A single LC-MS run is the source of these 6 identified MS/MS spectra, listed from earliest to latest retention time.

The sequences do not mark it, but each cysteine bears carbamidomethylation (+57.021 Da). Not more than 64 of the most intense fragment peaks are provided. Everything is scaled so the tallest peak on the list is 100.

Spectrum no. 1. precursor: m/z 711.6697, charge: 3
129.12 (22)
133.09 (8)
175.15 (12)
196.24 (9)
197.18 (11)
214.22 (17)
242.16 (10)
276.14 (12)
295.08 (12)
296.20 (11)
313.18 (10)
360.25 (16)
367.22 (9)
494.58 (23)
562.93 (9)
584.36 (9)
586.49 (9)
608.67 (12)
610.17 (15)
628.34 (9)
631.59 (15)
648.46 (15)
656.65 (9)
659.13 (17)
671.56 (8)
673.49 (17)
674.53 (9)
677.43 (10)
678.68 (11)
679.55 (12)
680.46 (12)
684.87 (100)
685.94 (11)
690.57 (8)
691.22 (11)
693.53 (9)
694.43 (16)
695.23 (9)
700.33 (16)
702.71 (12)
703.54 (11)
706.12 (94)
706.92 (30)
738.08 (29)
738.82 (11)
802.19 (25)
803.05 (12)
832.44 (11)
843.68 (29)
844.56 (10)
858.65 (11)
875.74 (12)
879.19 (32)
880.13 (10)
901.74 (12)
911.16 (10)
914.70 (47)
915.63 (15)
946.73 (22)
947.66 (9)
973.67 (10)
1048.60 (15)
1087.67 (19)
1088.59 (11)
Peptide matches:
- QLAAM(+15.99)KEENDNLREDNAR (99%)
Modifications: oxidation on M5 | Calculated mass: 2131.9916 Da | Cleavages seen: 9 of 17 | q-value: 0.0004
Matched peaks:
129.12 (22) (?)
133.09 (8) (?)
175.15 (12) (y1)
196.24 (9) (?)
197.18 (11) (?)
214.22 (17) (a2)
242.16 (10) (b2)
276.14 (12) (?)
295.08 (12) (?)
296.20 (11) (?)
313.18 (10) (b3)
360.25 (16) (y3)
367.22 (9) (b4-17)
494.58 (23) (?)
562.93 (9) (?)
584.36 (9) (?)
586.49 (9) (?)
608.67 (12) (y10^2)
610.17 (15) (?)
628.34 (9) (?)
631.59 (15) (?)
648.46 (15) (?)
656.65 (9) (?)
659.13 (17) (?)
671.56 (8) (?)
673.49 (17) (y11^2)
674.53 (9) (?)
677.43 (10) (?)
678.68 (11) (?)
679.55 (12) (?)
680.46 (12) (?)
684.87 (100) (?)
685.94 (11) (?)
690.57 (8) (?)
691.22 (11) (?)
693.53 (9) (?)
694.43 (16) (?)
695.23 (9) (?)
700.33 (16) (?)
702.71 (12) (?)
703.54 (11) (?)
706.12 (94) (precursor-18^3)
706.92 (30) (?)
738.08 (29) (y12^2)
738.82 (11) (?)
802.19 (25) (y13^2)
803.05 (12) (?)
832.44 (11) (?)
843.68 (29) (?)
844.56 (10) (?)
858.65 (11) (?)
875.74 (12) (y14^2)
879.19 (32) (?)
880.13 (10) (?)
901.74 (12) (?)
911.16 (10) (y15^2)
914.70 (47) (?)
915.63 (15) (?)
946.73 (22) (y16^2)
947.66 (9) (?)
973.67 (10) (?)
1048.60 (15) (?)
1087.67 (19) (?)
1088.59 (11) (?)

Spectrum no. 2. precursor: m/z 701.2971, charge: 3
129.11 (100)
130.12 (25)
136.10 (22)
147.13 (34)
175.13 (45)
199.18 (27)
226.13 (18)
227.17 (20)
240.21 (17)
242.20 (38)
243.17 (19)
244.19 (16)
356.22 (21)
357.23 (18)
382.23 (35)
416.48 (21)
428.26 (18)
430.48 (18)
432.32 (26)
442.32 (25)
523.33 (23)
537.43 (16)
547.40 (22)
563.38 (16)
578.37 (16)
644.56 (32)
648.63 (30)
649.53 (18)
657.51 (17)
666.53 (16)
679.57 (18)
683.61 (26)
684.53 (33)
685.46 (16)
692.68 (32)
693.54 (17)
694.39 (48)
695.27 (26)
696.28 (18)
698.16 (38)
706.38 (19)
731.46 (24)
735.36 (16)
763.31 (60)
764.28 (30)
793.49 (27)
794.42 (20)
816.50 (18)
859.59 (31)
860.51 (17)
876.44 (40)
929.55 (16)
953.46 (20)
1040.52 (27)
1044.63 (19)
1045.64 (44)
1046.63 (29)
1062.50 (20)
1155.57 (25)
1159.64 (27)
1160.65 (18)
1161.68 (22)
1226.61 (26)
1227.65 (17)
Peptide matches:
- RCDCNGLADSCVFDEKR (99%)
Modifications: only the fixed ones | Calculated mass: 2100.8775 Da | Cleavages seen: 11 of 16 | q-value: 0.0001
Matched peaks:
129.11 (100) (a1)
130.12 (25) (?)
136.10 (22) (?)
147.13 (34) (?)
175.13 (45) (y1)
199.18 (27) (?)
226.13 (18) (?)
227.17 (20) (?)
240.21 (17) (?)
242.20 (38) (?)
243.17 (19) (?)
244.19 (16) (?)
356.22 (21) (?)
357.23 (18) (?)
382.23 (35) (b6^2)
416.48 (21) (?)
428.26 (18) (?)
430.48 (18) (?)
432.32 (26) (y3)
442.32 (25) (?)
523.33 (23) (?)
537.43 (16) (?)
547.40 (22) (y4)
563.38 (16) (?)
578.37 (16) (y9^2)
644.56 (32) (?)
648.63 (30) (?)
649.53 (18) (?)
657.51 (17) (?)
666.53 (16) (?)
679.57 (18) (?)
683.61 (26) (?)
684.53 (33) (?)
685.46 (16) (?)
692.68 (32) (?)
693.54 (17) (?)
694.39 (48) (y5)
695.27 (26) (y5 iso1)
696.28 (18) (?)
698.16 (38) (?)
706.38 (19) (b5)
731.46 (24) (?)
735.36 (16) (a6)
763.31 (60) (b6)
764.28 (30) (b6 iso1)
793.49 (27) (y6)
794.42 (20) (?)
816.50 (18) (?)
859.59 (31) (?)
860.51 (17) (?)
876.44 (40) (b7)
929.55 (16) (?)
953.46 (20) (y7)
1040.52 (27) (y8)
1044.63 (19) (?)
1045.64 (44) (?)
1046.63 (29) (?)
1062.50 (20) (b9)
1155.57 (25) (y9)
1159.64 (27) (?)
1160.65 (18) (?)
1161.68 (22) (?)
1226.61 (26) (y10)
1227.65 (17) (y10 iso1)

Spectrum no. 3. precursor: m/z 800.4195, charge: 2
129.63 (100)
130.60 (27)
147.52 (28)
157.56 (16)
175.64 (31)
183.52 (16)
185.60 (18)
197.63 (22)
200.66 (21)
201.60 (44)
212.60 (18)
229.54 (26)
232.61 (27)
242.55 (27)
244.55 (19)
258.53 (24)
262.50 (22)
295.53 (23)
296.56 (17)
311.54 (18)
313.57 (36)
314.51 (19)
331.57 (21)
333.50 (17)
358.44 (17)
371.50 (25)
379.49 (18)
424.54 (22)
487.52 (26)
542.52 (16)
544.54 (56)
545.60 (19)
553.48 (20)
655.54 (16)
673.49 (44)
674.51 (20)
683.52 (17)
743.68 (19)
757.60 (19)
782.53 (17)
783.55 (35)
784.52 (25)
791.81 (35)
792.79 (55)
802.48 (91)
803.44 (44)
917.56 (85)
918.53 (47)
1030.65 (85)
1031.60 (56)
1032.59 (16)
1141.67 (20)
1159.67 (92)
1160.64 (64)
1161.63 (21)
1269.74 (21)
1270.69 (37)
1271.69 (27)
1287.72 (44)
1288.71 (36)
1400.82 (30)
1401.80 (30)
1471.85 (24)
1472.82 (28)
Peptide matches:
- KALQELDEEGGVVGR (99%)
Modifications: none | Calculated mass: 1598.8264 Da | Cleavages seen: 11 of 14 | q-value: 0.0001
Matched peaks:
129.63 (100) (?)
130.60 (27) (?)
147.52 (28) (?)
157.56 (16) (?)
175.64 (31) (?)
183.52 (16) (?)
185.60 (18) (?)
197.63 (22) (?)
200.66 (21) (?)
201.60 (44) (?)
212.60 (18) (?)
229.54 (26) (?)
232.61 (27) (?)
242.55 (27) (?)
244.55 (19) (?)
258.53 (24) (?)
262.50 (22) (?)
295.53 (23) (?)
296.56 (17) (?)
311.54 (18) (?)
313.57 (36) (?)
314.51 (19) (?)
331.57 (21) (?)
333.50 (17) (?)
358.44 (17) (?)
371.50 (25) (?)
379.49 (18) (?)
424.54 (22) (?)
487.52 (26) (y5)
542.52 (16) (a5)
544.54 (56) (y6)
545.60 (19) (y6 iso1)
553.48 (20) (b5-17)
655.54 (16) (a6)
673.49 (44) (y7)
674.51 (20) (y7 iso1)
683.52 (17) (b6)
743.68 (19) (?)
757.60 (19) (?)
782.53 (17) (?)
783.55 (35) (?)
784.52 (25) (?)
791.81 (35) (precursor-18^2)
792.79 (55) (?)
802.48 (91) (y8)
803.44 (44) (y8 iso1)
917.56 (85) (y9)
918.53 (47) (y9 iso1)
1030.65 (85) (y10)
1031.60 (56) (y10 iso1)
1032.59 (16) (?)
1141.67 (20) (y11-18)
1159.67 (92) (y11)
1160.64 (64) (y11 iso1)
1161.63 (21) (?)
1269.74 (21) (b12)
1270.69 (37) (y12-17)
1271.69 (27) (y12-17 iso1)
1287.72 (44) (y12)
1288.71 (36) (y12 iso1)
1400.82 (30) (y13)
1401.80 (30) (y13 iso1)
1471.85 (24) (y14)
1472.82 (28) (y14 iso1)

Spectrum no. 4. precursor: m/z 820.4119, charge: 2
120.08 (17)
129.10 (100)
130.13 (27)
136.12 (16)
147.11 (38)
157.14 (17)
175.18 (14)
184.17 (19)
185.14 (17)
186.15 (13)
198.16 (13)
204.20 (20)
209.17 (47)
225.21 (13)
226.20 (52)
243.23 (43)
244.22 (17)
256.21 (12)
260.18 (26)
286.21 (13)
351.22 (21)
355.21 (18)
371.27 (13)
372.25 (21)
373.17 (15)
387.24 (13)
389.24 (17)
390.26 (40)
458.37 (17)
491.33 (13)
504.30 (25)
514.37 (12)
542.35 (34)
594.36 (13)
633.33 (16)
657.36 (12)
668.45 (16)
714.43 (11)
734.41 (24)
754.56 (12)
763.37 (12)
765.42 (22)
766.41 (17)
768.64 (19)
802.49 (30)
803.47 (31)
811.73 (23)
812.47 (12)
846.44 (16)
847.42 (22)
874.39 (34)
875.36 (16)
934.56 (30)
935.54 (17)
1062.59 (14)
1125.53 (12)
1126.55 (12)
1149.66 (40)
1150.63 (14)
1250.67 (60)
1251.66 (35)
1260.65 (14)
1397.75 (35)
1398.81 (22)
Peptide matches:
- NKFTSQSLTEDELK (99%)
Modifications: none | Calculated mass: 1638.8101 Da | Cleavages seen: 13 of 13 | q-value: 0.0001
Matched peaks:
120.08 (17) (imm F)
129.10 (100) (y1-18)
130.13 (27) (?)
136.12 (16) (?)
147.11 (38) (y1)
157.14 (17) (?)
175.18 (14) (?)
184.17 (19) (?)
185.14 (17) (?)
186.15 (13) (?)
198.16 (13) (?)
204.20 (20) (?)
209.17 (47) (?)
225.21 (13) (b2-18)
226.20 (52) (b2-17)
243.23 (43) (b2)
244.22 (17) (?)
256.21 (12) (?)
260.18 (26) (y2)
286.21 (13) (?)
351.22 (21) (?)
355.21 (18) (?)
371.27 (13) (y3-18)
372.25 (21) (b3-18 or y3-17)
373.17 (15) (?)
387.24 (13) (?)
389.24 (17) (y3)
390.26 (40) (b3)
458.37 (17) (?)
491.33 (13) (b4)
504.30 (25) (y4)
514.37 (12) (?)
542.35 (34) (?)
594.36 (13) (?)
633.33 (16) (y5)
657.36 (12) (?)
668.45 (16) (?)
714.43 (11) (?)
734.41 (24) (y6)
754.56 (12) (?)
763.37 (12) (y13^2)
765.42 (22) (a7)
766.41 (17) (?)
768.64 (19) (?)
802.49 (30) (?)
803.47 (31) (?)
811.73 (23) (precursor-18^2)
812.47 (12) (?)
846.44 (16) (?)
847.42 (22) (y7)
874.39 (34) (?)
875.36 (16) (?)
934.56 (30) (y8)
935.54 (17) (y8 iso1)
1062.59 (14) (y9)
1125.53 (12) (?)
1126.55 (12) (?)
1149.66 (40) (y10)
1150.63 (14) (y10 iso1)
1250.67 (60) (y11)
1251.66 (35) (?)
1260.65 (14) (?)
1397.75 (35) (y12)
1398.81 (22) (y12 iso1)

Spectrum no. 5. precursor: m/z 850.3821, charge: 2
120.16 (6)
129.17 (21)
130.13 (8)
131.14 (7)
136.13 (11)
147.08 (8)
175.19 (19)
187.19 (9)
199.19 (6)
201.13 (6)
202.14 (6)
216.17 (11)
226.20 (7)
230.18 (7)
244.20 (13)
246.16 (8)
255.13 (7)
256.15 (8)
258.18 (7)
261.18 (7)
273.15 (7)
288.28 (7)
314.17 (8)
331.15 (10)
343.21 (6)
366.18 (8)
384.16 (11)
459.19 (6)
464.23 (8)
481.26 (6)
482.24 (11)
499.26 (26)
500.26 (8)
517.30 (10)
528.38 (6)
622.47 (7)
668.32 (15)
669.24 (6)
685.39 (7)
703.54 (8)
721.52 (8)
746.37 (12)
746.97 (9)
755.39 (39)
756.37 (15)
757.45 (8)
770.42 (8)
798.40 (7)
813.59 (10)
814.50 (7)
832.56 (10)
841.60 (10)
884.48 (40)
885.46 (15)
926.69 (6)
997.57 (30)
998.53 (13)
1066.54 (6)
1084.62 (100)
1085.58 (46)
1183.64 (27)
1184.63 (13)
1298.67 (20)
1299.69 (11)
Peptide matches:
- EGSQDVSLESGCYIR (99%)
Modifications: only the fixed ones | Calculated mass: 1698.7519 Da | Cleavages seen: 10 of 14 | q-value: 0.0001
Matched peaks:
120.16 (6) (?)
129.17 (21) (?)
130.13 (8) (?)
131.14 (7) (?)
136.13 (11) (imm Y)
147.08 (8) (?)
175.19 (19) (y1)
187.19 (9) (b2)
199.19 (6) (?)
201.13 (6) (?)
202.14 (6) (?)
216.17 (11) (?)
226.20 (7) (?)
230.18 (7) (?)
244.20 (13) (?)
246.16 (8) (a3)
255.13 (7) (?)
256.15 (8) (b3-18)
258.18 (7) (?)
261.18 (7) (?)
273.15 (7) (?)
288.28 (7) (y2)
314.17 (8) (?)
331.15 (10) (?)
343.21 (6) (?)
366.18 (8) (?)
384.16 (11) (b4-18)
459.19 (6) (?)
464.23 (8) (?)
481.26 (6) (?)
482.24 (11) (?)
499.26 (26) (b5-18)
500.26 (8) (?)
517.30 (10) (b5)
528.38 (6) (?)
622.47 (7) (?)
668.32 (15) (y5)
669.24 (6) (y5 iso1)
685.39 (7) (b7-18)
703.54 (8) (?)
721.52 (8) (?)
746.37 (12) (?)
746.97 (9) (?)
755.39 (39) (y6)
756.37 (15) (y6 iso1)
757.45 (8) (?)
770.42 (8) (?)
798.40 (7) (b8-18)
813.59 (10) (?)
814.50 (7) (?)
832.56 (10) (?)
841.60 (10) (precursor-18^2)
884.48 (40) (y7)
885.46 (15) (y7 iso1)
926.69 (6) (?)
997.57 (30) (y8)
998.53 (13) (y8 iso1)
1066.54 (6) (y9-18)
1084.62 (100) (y9)
1085.58 (46) (y9 iso1)
1183.64 (27) (y10)
1184.63 (13) (y10 iso1)
1298.67 (20) (y11)
1299.69 (11) (y11 iso1)

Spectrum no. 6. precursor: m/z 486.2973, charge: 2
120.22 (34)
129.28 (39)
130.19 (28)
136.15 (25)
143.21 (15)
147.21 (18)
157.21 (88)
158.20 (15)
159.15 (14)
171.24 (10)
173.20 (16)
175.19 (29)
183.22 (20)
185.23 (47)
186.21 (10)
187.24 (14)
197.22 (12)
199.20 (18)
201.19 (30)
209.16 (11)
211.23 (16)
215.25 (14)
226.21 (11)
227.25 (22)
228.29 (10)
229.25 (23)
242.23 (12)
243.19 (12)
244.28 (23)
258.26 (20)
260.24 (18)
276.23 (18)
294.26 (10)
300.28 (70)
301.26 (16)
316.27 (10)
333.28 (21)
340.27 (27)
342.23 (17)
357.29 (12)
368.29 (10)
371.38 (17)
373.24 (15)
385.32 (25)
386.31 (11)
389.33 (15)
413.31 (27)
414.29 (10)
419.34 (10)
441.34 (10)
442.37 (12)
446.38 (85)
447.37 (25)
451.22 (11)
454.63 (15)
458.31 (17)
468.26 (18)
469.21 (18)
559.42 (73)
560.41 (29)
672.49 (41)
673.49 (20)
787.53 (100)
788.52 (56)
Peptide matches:
- ALDLIITGR (99%)
Modifications: none | Calculated mass: 970.5811 Da | Cleavages seen: 6 of 8 | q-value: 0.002
Matched peaks:
120.22 (34) (?)
129.28 (39) (?)
130.19 (28) (?)
136.15 (25) (?)
143.21 (15) (?)
147.21 (18) (?)
157.21 (88) (a2)
158.20 (15) (?)
159.15 (14) (?)
171.24 (10) (?)
173.20 (16) (?)
175.19 (29) (y1)
183.22 (20) (?)
185.23 (47) (b2)
186.21 (10) (?)
187.24 (14) (?)
197.22 (12) (?)
199.20 (18) (?)
201.19 (30) (?)
209.16 (11) (?)
211.23 (16) (?)
215.25 (14) (?)
226.21 (11) (?)
227.25 (22) (?)
228.29 (10) (?)
229.25 (23) (?)
242.23 (12) (?)
243.19 (12) (?)
244.28 (23) (?)
258.26 (20) (?)
260.24 (18) (?)
276.23 (18) (?)
294.26 (10) (?)
300.28 (70) (b3)
301.26 (16) (?)
316.27 (10) (y3-17)
333.28 (21) (y3)
340.27 (27) (?)
342.23 (17) (?)
357.29 (12) (?)
368.29 (10) (?)
371.38 (17) (?)
373.24 (15) (?)
385.32 (25) (?)
386.31 (11) (?)
389.33 (15) (?)
413.31 (27) (b4)
414.29 (10) (b4 iso1)
419.34 (10) (?)
441.34 (10) (?)
442.37 (12) (?)
446.38 (85) (y4)
447.37 (25) (y4 iso1)
451.22 (11) (?)
454.63 (15) (?)
458.31 (17) (?)
468.26 (18) (?)
469.21 (18) (?)
559.42 (73) (y5)
560.41 (29) (y5 iso1)
672.49 (41) (y6)
673.49 (20) (y6 iso1)
787.53 (100) (y7)
788.52 (56) (y7 iso1)

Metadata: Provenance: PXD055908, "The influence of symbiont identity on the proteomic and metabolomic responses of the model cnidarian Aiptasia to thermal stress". The analysed material came from Exaiptasia diaphana. The sample: material: host tissue fraction (symbionts removed). Protein digestion was performed with trypsin. Acquisition: HCD on Orbitrap Fusion Lumos. MS2 resolution: low (0.5 m/z tolerance).